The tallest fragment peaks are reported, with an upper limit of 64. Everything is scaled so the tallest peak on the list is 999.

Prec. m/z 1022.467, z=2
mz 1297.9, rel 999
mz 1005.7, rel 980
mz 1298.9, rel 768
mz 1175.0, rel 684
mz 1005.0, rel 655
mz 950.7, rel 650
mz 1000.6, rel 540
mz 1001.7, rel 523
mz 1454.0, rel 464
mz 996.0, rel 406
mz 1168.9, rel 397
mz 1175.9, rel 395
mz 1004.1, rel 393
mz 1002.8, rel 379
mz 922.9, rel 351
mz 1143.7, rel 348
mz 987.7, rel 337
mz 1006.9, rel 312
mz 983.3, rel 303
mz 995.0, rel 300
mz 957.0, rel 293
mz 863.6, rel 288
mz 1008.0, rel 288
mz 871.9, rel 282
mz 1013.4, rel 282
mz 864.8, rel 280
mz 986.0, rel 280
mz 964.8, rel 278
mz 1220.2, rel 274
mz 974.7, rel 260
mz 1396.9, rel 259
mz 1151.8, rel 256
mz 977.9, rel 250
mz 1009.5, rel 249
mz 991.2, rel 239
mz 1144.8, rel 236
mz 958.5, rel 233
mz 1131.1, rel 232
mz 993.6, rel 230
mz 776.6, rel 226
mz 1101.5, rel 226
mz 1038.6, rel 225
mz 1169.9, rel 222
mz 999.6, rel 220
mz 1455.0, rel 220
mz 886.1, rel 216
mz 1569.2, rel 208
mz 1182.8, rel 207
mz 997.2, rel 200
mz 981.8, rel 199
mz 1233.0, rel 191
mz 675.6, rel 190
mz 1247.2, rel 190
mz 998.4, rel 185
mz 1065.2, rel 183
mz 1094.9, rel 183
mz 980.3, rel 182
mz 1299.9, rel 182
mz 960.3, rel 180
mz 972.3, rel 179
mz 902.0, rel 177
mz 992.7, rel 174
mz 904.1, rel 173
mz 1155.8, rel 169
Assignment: ISFENGVEW[Dioxidation]SSTGGEASVR
Estimated confidence: 40%
Next best: anything else, probability 60%
Peaks accounted for:
mz 1297.9, rel 999, annotation y12
mz 1005.7, rel 980, annotation ?
mz 1298.9, rel 768, annotation y12 isotope
mz 1175.0, rel 684, annotation ?
mz 1005.0, rel 655, annotation ?
mz 950.7, rel 650, annotation y10
mz 1000.6, rel 540, annotation ?
mz 1001.7, rel 523, annotation ?
mz 1454.0, rel 464, annotation y14
mz 996.0, rel 406, annotation ?
mz 1168.9, rel 397, annotation y11
mz 1175.9, rel 395, annotation ?
mz 1004.1, rel 393, annotation ?
mz 1002.8, rel 379, annotation ?
mz 922.9, rel 351, annotation ?
mz 1143.7, rel 348, annotation ?
mz 987.7, rel 337, annotation ?
mz 1006.9, rel 312, annotation ?
mz 983.3, rel 303, annotation ?
mz 995.0, rel 300, annotation ?
mz 957.0, rel 293, annotation ?
mz 863.6, rel 288, annotation y9
mz 1008.0, rel 288, annotation ?
mz 871.9, rel 282, annotation ?
mz 1013.4, rel 282, annotation ?
mz 864.8, rel 280, annotation ?
mz 986.0, rel 280, annotation ?
mz 964.8, rel 278, annotation ?
mz 1220.2, rel 274, annotation ?
mz 974.7, rel 260, annotation ?
mz 1396.9, rel 259, annotation y13
mz 1151.8, rel 256, annotation y11-NH3
mz 977.9, rel 250, annotation ?
mz 1009.5, rel 249, annotation ?
mz 991.2, rel 239, annotation ?
mz 1144.8, rel 236, annotation ?
mz 958.5, rel 233, annotation ?
mz 1131.1, rel 232, annotation ?
mz 993.6, rel 230, annotation ?
mz 776.6, rel 226, annotation y8
mz 1101.5, rel 226, annotation ?
mz 1038.6, rel 225, annotation ?
mz 1169.9, rel 222, annotation y11 isotope
mz 999.6, rel 220, annotation ?
mz 1455.0, rel 220, annotation y14 isotope
mz 886.1, rel 216, annotation ?
mz 1569.2, rel 208, annotation ?
mz 1182.8, rel 207, annotation ?
mz 997.2, rel 200, annotation ?
mz 981.8, rel 199, annotation ?
mz 1233.0, rel 191, annotation ?
mz 675.6, rel 190, annotation y7
mz 1247.2, rel 190, annotation ?
mz 998.4, rel 185, annotation ?
mz 1065.2, rel 183, annotation ?
mz 1094.9, rel 183, annotation b9
mz 980.3, rel 182, annotation ?
mz 1299.9, rel 182, annotation ?
mz 960.3, rel 180, annotation ?
mz 972.3, rel 179, annotation ?
mz 902.0, rel 177, annotation ?
mz 992.7, rel 174, annotation ?
mz 904.1, rel 173, annotation ?
mz 1155.8, rel 169, annotation ?

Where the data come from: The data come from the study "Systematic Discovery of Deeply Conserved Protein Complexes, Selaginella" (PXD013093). Sample species: Selaginella moellendorffii. Sample details: run type: fraction series; material: green tissue; extract: native protein extract, size exclusion chromatography; fraction: SEC fraction 23. The protease used was trypsin. The peptides were measured on Orbitrap Fusion Lumos. The fragment scans are low resolution (about ±0.5 m/z).